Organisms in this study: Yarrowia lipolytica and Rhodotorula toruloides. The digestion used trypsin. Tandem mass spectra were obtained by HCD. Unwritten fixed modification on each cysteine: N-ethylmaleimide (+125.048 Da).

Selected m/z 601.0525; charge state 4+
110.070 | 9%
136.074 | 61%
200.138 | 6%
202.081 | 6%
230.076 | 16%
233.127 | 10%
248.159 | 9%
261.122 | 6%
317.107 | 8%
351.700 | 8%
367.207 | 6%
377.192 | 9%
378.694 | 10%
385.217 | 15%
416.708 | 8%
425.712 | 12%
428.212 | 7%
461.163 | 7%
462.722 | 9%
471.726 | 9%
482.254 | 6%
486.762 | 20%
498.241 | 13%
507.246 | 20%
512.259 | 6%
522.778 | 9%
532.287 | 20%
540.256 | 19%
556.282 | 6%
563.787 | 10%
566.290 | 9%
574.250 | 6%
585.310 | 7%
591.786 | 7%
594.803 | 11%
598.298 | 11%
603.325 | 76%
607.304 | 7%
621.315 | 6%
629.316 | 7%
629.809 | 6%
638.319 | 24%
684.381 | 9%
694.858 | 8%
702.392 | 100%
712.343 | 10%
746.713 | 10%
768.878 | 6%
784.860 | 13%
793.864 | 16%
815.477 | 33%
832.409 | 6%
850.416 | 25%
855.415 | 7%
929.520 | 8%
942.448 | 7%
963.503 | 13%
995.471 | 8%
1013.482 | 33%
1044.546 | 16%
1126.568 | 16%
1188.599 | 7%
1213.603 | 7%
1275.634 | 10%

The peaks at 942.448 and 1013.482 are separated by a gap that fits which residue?
The gap amounts to 71.034; the matching residue is alanine (A) at residue mass 71.037.

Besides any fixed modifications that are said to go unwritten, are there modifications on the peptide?
None to report.

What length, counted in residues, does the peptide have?
A total of 23 residues.

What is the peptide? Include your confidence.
{"YPAAHPFASALSGSDNIVAFHTK": "99%"}

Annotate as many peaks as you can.
* 110.07 = imm H
* 136.07 = imm Y
* 202.08 = int DN-CO
* 230.08 = int DN
* 233.13 = a2
* 248.16 = y2
* 261.12 = b2
* 317.11 = int SDN
* 351.70 = y6++
* 367.21 = y3-H2O
* 377.19 = int PAAH
* 385.22 = y3
* 428.21 = b8++
* 462.72 = b9-H2O++
* 471.73 = b9++
* 498.24 = b10-H2O++
* 507.25 = b10++
* 512.26 = a5
* 522.78 = y9++
* 532.29 = y4
* 540.26 = b5
* 563.79 = b11++
* 566.29 = y10++
* 585.31 = y5-H2O
* 594.80 = y11++
* 598.30 = b12-H2O++
* 603.33 = y5
* 607.30 = b12++
* 621.32 = y18+++
* 629.32 = y12-H2O++
* 629.81 = y12-NH3++
* 638.32 = y12++
* 684.38 = y6-H2O
* 694.86 = y13++
* 702.39 = y6
* 746.71 = y22+++
* 784.86 = b16-H2O++
* 793.86 = b16++
* 815.48 = y7
* 855.42 = b8
* 929.52 = y8
* 942.45 = b9
* 995.47 = b10-H2O
* 1013.48 = b10
* 1044.55 = y9
* 1126.57 = b11
* 1188.60 = y11
* 1213.60 = b12
* 1275.63 = y12